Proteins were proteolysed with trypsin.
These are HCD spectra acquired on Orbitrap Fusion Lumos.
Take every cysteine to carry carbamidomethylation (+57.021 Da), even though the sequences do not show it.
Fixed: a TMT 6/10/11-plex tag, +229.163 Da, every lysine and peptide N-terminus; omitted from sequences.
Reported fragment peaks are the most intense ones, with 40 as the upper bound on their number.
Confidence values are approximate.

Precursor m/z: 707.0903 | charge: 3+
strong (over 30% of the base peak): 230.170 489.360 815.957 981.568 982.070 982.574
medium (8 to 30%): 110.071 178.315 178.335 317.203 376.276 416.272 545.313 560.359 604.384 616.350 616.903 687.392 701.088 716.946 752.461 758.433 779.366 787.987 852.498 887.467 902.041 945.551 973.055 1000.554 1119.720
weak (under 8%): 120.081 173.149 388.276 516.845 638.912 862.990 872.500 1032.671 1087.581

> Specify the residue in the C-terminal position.
It is lysine (K).

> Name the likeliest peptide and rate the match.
{"SVEAAAELSAKDLK": "99%"}

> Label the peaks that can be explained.
376.276: y1 | 489.360: y2 | 604.384: y3 | 1032.671: y5 | 516.845: y5^2 | 1119.720: y6 | 560.359: y6^2 | 616.903: y7^2 | 716.946: y9^2 | 752.461: y10^2 | 787.987: y11^2 | 852.498: y12^2 | 902.041: y13^2 | 317.203: b1 | 416.272: b2 | 545.313: b3 | 616.350: b4 | 687.392: b5 | 758.433: b6 | 887.467: b7 | 1000.554: b8 | 1087.581: b9 | 815.957: b12^2 | 872.500: b13^2 | 388.276: a2 | 701.088: precursor-18^3 | 230.170: intact tag

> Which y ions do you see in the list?
y1, y2, y3, y5, y6, y7, y9, y10, y11, y12 and y13.

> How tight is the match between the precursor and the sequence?
Error in ppm: -0.7 (calculated m/z 707.0908).